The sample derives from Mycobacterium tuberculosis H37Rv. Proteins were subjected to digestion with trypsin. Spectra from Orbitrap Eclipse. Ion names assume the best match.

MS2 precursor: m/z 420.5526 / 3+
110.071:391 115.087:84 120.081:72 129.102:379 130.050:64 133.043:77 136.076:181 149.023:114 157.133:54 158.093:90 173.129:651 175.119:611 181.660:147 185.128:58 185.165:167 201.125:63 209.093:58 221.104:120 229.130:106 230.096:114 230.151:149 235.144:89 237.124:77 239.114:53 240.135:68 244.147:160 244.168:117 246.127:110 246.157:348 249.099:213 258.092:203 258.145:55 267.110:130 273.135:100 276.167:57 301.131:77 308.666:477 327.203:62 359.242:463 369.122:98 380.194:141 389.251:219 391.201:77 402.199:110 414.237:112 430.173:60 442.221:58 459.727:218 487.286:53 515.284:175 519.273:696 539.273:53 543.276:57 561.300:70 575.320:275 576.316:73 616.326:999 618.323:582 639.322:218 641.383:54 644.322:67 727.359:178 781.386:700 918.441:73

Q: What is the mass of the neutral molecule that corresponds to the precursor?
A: The m/z less the proton mass (1.00728), all multiplied by 3, is 1258.636 Da.

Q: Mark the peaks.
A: 175.119 [y1+]; 276.167 [y2+]; 389.251 [y3+]; 561.300 [y5+]; 618.323 [y6+]; 781.386 [y7+]; 918.441 [y8+]; 459.727 [y8++]; 240.135 [b4++]; 158.093 [y1-NH3+]; 185.165 [a2+]; 380.194 [int. LEH]; 430.173 [int. EHY]; 110.071 [imm H]; 136.076 [imm Y]

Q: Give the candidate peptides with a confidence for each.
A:
1. VLEHYGGDITR: 99%

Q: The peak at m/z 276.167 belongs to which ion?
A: The ion at m/z 276.167 is y2+, corresponding to the last 2 residues (TR), charge 1+.

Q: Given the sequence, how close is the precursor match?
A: Error in ppm: +4.3 (calculated m/z 420.5508).